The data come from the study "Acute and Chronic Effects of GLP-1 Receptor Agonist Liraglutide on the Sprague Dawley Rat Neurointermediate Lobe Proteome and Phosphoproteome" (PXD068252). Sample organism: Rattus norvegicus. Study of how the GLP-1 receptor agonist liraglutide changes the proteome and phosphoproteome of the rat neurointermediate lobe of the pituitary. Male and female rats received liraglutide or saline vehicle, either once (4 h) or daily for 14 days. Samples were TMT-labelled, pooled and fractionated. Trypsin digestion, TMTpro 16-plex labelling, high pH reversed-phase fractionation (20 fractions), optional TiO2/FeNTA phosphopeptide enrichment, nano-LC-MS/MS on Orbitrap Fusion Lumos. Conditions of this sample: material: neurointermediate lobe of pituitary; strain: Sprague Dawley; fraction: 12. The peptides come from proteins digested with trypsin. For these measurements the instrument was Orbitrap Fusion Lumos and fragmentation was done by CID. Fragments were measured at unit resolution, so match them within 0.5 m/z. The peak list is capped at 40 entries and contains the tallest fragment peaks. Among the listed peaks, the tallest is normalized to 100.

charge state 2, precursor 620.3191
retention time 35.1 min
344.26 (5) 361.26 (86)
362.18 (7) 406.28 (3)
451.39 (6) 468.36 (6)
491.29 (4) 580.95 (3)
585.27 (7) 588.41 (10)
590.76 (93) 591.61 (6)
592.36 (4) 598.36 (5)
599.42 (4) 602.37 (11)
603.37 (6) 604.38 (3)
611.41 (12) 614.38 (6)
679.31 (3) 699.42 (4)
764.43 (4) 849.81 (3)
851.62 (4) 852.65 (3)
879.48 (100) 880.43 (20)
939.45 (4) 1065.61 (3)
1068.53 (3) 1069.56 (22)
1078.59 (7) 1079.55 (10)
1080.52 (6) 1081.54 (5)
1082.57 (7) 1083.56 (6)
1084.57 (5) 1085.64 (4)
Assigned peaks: y2 361.26 | b1 406.28 | b4 764.43 | b5 879.48 | b6 1065.61 | y2-NH3 344.26 | y4-NH3 588.41 | precursor-H2O²⁺ 611.41 | y2 M+1 362.18 | b5 M+1 880.43
Likeliest peptide: [TMTpro]-TTQEDWR
Probability correct: 0.85
Modified residues: a TMTpro tag on the N-terminus; Precursor error: +1.6 ppm; Backbone bonds with an ion: 4 of 6; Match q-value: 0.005; From protein: Rho guanine nucleotide exchange factor 12 (Arhgef12, Q5BMA6); Taxon: Rattus norvegicus; Precursor neutral mass: 1238.624 Da